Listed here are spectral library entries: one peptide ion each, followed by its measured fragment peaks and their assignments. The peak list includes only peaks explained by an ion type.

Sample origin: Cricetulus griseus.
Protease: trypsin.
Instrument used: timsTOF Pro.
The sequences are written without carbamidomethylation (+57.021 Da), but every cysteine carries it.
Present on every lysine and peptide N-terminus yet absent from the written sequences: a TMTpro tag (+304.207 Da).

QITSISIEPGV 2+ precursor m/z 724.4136
272.161, 816 "y_3+"
401.211, 201 "y_4+"
433.274, 266 "b_1+"
546.356, 673 "b_2+"
619.407, 143 "a_3+"
647.401, 757 "b_3+"
716.420, 512 "b_4-H2O+"
734.430, 999 "b_4+"
830.509, 216 "b_5-NH3+"
847.515, 755 "b_5+"
916.537, 744 "b_6-H2O+"
934.557, 954 "b_6+"
1029.625, 220 "b_7-H2O+"
1047.632, 213 "b_7+"
Probability correct: 0.90